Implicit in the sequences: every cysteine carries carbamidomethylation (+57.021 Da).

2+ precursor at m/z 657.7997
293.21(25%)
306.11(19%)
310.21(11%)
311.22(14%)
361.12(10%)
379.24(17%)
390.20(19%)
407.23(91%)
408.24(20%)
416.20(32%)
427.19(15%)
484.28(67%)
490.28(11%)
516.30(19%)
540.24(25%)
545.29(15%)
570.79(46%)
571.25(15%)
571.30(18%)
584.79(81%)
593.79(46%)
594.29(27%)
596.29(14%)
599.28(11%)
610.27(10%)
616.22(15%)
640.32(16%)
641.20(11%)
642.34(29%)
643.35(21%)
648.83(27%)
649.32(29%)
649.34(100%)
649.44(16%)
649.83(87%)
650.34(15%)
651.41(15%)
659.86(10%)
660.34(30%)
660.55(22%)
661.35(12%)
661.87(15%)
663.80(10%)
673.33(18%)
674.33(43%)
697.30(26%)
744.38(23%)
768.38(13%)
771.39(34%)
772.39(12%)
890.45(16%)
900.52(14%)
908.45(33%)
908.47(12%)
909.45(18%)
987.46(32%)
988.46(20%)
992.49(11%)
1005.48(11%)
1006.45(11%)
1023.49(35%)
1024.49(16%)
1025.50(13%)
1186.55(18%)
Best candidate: KYDHEASSSYK
How sure: confident
Chemical formula: C57H83N15O21
Monoisotopic mass: 1313.5888 Da
Precursor error: -3.0 ppm
Explained intensity: 49%
Source protein: Saccharopepsin (PEP4, P07267)
Location: 132-142
Organism: Saccharomyces cerevisiae
Termini: one end was not made by the enzyme
Order taken from the database: Y10-K11
Annotated peaks:
  310.21 y2+
  484.28 y4+
  571.30 y5+
  642.34 y6+
  771.39 y7+
  908.45 y8+
  1023.49 y9+
  1186.55 y10+
  593.79 y10++
  407.23 b3+
  673.33 b5+
  744.38 b6+
  416.20 b7++
  1005.48 b9+
  293.21 y2-NH3+
  1006.45 y9-NH3+
  390.20 b3-NH3+
  900.52 b8-H2O+
  987.46 b9-H2O+
  516.30 a4+
  379.24 a3+ or y3-H2O+
  584.79 b10++ or y10-H2O++
  890.45 y8-H2O+ or a8+
  648.83 prec-H2O++
  408.24 b3+ isotope
  772.39 y7+ isotope
  1024.49 y9+ isotope

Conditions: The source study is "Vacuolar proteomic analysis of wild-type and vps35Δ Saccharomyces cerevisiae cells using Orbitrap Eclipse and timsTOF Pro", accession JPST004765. The sample is from Saccharomyces cerevisiae. Sample details: strain: BY4741; material: isolated vacuoles; genotype: wild type; time: stationary phase. Enzyme: trypsin. Fragments were measured at unit resolution, so match them within 0.5 m/z.